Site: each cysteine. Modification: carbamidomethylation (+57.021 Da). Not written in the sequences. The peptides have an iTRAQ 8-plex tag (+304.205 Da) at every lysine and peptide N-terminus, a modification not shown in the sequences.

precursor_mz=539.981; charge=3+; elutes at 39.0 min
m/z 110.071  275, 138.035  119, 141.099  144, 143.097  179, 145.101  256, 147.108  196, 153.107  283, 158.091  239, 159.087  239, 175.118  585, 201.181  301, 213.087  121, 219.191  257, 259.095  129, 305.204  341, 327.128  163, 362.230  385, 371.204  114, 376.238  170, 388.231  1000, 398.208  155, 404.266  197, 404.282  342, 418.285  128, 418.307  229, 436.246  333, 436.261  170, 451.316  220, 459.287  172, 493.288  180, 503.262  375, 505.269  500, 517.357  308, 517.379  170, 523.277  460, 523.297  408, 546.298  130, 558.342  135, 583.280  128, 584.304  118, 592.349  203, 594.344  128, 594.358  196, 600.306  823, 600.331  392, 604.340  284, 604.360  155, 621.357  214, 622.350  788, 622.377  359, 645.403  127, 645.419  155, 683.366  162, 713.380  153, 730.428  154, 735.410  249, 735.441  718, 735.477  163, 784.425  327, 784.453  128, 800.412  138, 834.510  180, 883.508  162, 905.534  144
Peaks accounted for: 175.118 [y1] | 388.231 [y4] | 503.262 [y5] | 600.306 [y6] | 713.380 [y7] | 784.425 [y8] | 883.508 [y9] | 436.246 [b1] | 523.277 [b2] | 622.350 [b3] | 735.441 [b4] | 834.510 [b5] | 905.534 [b6] | 158.091 [y1-17] | 371.204 [y4-17] | 583.280 [y6-17] | 505.269 [b2-18] | 604.340 [b3-18] | 594.358 [a3] | 213.087 [int PD] | 327.128 [int PDGG]
Candidate peptides: {"MSVLVALPDGGVR": "99%"}
Molecular formula: C64[13C]7H124N19[15N]O20S
Explained intensity: 46%
Backbone bonds with an ion: 10 of 12
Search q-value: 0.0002
Measured neutral mass: 1616.921 Da

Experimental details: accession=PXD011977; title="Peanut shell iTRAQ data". The specimen is from Arachis hypogaea. Sample details: run type: fraction series; material: shell; extract: high-pH reversed-phase peptide fraction; itraq channels: mixed treatment conditions. Digest: trypsin. For these measurements the instrument was TripleTOF 5600.